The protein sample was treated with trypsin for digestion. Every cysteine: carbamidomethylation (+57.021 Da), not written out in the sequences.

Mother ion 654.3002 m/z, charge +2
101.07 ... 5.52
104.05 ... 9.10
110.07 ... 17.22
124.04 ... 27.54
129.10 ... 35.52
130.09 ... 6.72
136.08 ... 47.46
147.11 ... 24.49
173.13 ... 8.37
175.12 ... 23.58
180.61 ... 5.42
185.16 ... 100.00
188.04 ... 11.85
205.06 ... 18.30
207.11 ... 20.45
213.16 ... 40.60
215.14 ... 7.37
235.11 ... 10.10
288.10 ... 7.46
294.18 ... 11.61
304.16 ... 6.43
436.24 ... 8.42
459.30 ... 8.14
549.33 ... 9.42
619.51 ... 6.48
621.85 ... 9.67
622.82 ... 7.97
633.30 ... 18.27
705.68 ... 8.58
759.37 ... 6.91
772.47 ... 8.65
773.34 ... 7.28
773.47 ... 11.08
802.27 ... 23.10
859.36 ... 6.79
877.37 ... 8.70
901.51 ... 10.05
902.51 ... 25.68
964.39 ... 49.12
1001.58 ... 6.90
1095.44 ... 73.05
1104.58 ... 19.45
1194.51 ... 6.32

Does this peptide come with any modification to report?
None to report.

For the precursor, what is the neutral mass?
Applying (m/z − 1.00728) × 2 yields 1306.586 Da.

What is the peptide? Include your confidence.
LVMSEDSHDFK
Confidence: 99%
Other candidates: none in contention

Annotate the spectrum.
104.05 imm(M); 110.07 imm(H); 129.10 y1-18; 130.09 y1-17; 147.11 y1; 185.16 a2; 213.16 b2; 294.18 y2; 633.30 y5; 859.36 y7-18; 877.37 y7; 964.39 y8; 1095.44 y9; 1194.51 y10

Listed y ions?
y1, y2, y5, y7, y8, y9 and y10.

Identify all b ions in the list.
b2.

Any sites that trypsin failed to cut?
It has none.